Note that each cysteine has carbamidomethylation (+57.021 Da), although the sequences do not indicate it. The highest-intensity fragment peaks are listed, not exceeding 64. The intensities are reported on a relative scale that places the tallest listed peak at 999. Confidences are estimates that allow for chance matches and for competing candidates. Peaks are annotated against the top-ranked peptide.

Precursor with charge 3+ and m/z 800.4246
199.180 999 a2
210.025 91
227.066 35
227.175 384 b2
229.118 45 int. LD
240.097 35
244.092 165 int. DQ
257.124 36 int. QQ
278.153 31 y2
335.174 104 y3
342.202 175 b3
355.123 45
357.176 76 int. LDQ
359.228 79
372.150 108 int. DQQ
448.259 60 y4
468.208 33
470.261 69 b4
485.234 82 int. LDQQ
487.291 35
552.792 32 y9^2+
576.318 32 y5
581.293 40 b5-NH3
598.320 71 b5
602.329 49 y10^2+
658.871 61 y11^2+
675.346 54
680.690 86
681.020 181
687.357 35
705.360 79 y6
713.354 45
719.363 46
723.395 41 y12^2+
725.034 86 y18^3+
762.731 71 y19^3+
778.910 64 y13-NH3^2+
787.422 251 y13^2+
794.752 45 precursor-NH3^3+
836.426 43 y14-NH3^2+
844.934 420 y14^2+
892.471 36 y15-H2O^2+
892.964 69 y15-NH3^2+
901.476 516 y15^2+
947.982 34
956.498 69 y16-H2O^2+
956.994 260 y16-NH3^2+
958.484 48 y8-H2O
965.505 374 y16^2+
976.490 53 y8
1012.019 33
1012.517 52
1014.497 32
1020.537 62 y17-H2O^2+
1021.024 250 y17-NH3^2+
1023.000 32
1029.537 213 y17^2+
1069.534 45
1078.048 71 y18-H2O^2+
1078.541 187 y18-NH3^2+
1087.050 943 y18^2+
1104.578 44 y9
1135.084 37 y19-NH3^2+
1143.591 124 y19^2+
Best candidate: LLDQQLDQELVKRDEQLGMK
Estimated probability: 0.99
Monoisotopic mass: 2398.2526 Da
Precursor error: -0.3 ppm
Matched intensity: 87%
Bond coverage: 17 of 19
Protein match: Involucrin (IVL, P07476)
Position in protein: 129-148
Taxon: Homo sapiens
Observed mass: 2398.252 Da
Stretches of unproven order: R13-D14, M19-K20

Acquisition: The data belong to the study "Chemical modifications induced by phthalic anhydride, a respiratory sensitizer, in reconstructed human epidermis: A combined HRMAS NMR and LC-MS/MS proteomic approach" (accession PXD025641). The sample comes from Homo sapiens. Sample details: material: reconstructed human epidermis. The digestion used trypsin. For these measurements the instrument was Q Exactive HF.